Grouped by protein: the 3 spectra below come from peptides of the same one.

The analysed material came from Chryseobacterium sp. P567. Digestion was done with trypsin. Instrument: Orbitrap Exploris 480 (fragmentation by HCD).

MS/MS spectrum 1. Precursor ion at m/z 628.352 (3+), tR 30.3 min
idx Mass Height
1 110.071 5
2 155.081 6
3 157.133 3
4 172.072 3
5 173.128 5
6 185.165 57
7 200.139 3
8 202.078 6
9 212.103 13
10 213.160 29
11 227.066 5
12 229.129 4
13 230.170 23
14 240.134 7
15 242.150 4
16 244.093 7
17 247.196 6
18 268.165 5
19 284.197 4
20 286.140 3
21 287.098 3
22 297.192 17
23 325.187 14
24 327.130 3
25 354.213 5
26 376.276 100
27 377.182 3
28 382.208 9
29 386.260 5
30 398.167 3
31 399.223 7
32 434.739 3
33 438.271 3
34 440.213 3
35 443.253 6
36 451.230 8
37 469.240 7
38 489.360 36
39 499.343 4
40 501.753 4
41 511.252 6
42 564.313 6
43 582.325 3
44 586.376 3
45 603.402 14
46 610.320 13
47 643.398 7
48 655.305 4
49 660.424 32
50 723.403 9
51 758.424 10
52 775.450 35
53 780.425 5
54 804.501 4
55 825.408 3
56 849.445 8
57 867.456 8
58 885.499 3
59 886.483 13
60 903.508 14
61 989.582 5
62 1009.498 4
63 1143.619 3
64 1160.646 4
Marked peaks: 376.276 y1 +K[+229.1629] | 489.360 y2 +I | 603.402 y3 +N | 660.424 y4 +G | 775.450 y5 +D | 903.508 y6 +Q | 1160.646 y9 +GSI | 213.160 b2 +LV | 284.197 b3 +A | 399.223 b4 +D | 610.320 b7 +PGG | 723.403 b8 +I | 780.425 b9 +G | 867.456 b10 +S | 586.376 y3-17 | 643.398 y4-17 | 758.424 y5-17 | 886.483 y6-17 | 443.253 y6-18^2+ | 1143.619 y9-17 | 849.445 b10-18 | 185.165 a2 | 582.325 a7 | 155.081 internal PG | 172.072 internal GN | 212.103 internal PGG | 242.150 internal IQ | 244.093 internal QD | 286.140 internal VAD | 287.098 internal DGN | 325.187 internal PGGI | 327.130 internal DPGG | 382.208 internal PGGIG | 469.240 internal PGGIGS | 230.170 whole tag
Potential peptides:
#1 LVADPGGIGSIQDGNIK[+229.1629] | almost certain

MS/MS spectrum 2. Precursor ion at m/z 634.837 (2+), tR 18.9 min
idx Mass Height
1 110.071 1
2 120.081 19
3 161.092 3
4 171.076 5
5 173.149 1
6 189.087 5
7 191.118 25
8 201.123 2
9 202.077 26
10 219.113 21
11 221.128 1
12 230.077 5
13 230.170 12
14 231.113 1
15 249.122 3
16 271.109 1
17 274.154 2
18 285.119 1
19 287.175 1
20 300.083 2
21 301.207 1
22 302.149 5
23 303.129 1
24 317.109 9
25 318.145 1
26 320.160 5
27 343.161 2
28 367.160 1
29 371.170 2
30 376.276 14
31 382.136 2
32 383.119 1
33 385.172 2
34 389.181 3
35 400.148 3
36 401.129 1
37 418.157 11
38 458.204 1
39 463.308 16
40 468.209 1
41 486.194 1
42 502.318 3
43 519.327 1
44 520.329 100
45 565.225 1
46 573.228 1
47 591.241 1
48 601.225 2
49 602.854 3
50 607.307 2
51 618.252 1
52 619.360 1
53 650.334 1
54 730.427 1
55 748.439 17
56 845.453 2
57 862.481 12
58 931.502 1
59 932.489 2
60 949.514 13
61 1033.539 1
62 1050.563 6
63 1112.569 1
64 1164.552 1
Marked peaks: 376.276 y1 +K[+229.1629] | 463.308 y2 +S | 520.329 y3 +G | 748.439 y5 +DI | 862.481 y6 +N | 949.514 y7 +S | 1050.563 y8 +T | 219.113 b2 +AF | 320.160 b3 +T | 502.318 y3-18 | 730.427 y5-18 | 845.453 y6-17 | 931.502 y7-18 | 932.489 y7-17 | 1033.539 y8-17 | 302.149 b3-18 | 389.181 b4-18 | 618.252 b6-18 | 191.118 a2 | 161.092 internal TS-28 | 171.076 internal TS-18 | 189.087 internal TS | 221.128 internal FT-28 | 230.077 internal ND | 231.113 internal FT-18 | 249.122 internal FT | 285.119 internal TSN-18 | 303.129 internal TSN | 317.109 internal SND | 343.161 internal NDI | 418.157 internal TSND | 120.081 immonium F | 230.170 whole tag
Potential peptides:
#1 AFTSNDIGSK[+229.1629] | almost certain

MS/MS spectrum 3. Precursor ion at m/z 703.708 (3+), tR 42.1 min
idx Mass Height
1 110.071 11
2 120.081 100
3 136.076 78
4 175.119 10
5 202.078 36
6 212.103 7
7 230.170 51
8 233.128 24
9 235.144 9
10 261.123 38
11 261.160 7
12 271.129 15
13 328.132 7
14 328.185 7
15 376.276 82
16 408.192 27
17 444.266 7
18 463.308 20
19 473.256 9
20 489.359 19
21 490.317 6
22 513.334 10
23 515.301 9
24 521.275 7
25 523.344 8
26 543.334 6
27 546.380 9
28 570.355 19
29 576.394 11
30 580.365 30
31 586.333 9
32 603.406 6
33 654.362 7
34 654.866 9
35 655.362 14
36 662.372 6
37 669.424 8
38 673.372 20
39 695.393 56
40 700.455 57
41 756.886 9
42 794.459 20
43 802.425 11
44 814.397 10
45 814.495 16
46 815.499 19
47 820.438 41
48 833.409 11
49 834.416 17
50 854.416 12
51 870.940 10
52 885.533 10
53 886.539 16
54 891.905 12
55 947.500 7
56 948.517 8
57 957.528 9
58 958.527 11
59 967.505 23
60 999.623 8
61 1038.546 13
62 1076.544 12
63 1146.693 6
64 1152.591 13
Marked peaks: 376.276 y1 +K[+229.1629] | 523.344 y2 +F | 580.365 y3 +G | 695.393 y4 +N[+0.9840] | 794.459 y5 +V | 957.528 y6 +Y | 473.256 b2 +[+229.1629]-DQ | 673.372 b4 +IS | 820.438 b5 +F | 967.505 b6 +F | 1038.546 b7 +A | 1152.591 b8 +N | 655.362 b4-18 | 802.425 b5-18 | 120.081 immonium F | 136.076 immonium Y | 230.170 whole tag
Potential peptides:
#1 [+229.1629]-DQISFFANYVN[+0.9840]GFK[+229.1629] | almost certain

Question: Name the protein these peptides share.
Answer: TonB-dependent receptor (EU348_07110, A0A411DKR3, Chryseobacterium indologenes).

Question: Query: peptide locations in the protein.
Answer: AFTSNDIGSK (272-281), DQISFFANYVNGFK (498-511), LVADPGGIGSIQDGNIK (562-578).

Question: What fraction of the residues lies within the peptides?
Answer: 41 of 716 amino acid residues (6%).